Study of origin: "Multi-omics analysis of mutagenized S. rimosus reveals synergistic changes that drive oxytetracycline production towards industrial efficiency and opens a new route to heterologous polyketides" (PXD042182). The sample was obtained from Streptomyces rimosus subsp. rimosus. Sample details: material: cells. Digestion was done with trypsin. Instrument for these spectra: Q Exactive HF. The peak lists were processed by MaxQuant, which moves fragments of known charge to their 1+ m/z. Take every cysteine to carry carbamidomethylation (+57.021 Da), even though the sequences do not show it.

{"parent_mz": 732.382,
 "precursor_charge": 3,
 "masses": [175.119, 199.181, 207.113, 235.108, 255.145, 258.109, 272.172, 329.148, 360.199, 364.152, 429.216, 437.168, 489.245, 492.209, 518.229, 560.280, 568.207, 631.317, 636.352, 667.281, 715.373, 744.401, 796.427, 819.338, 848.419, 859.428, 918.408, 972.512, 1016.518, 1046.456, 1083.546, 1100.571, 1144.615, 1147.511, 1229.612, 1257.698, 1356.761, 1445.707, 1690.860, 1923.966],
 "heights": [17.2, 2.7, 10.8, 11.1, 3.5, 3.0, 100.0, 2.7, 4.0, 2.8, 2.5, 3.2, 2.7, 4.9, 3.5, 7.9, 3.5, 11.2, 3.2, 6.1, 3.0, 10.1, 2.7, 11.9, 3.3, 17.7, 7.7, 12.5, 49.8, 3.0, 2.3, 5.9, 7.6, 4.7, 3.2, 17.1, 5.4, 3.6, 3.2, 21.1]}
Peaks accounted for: [(175.119, "y1 +R"), (272.172, "y2 +P"), (235.108, "b2 +YA"), (437.168, "b4 +SD"), (568.207, "b5 +M"), (667.281, "b6 +V"), (1923.966, "b18"), (255.145, "y2-NH3"), (636.352, "y6-H2O"), (972.512, "y18-NH3++"), (207.113, "a2")]
Interpretation: YASDMVLKPAPDRPLPGDPR
Estimated confidence: 90%
Mods: none
Molecular formula: C97H155N27O29S
Intensity explained: 48%
Cleavages seen: 6 of 19
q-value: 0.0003
Protein: Alpha/beta hydrolase family protein (SRIMR7_31860, A0ABY3Z8Y9)
Location: 33-52
Taxon: Streptomyces rimosus
Measured neutral mass: 2194.124 Da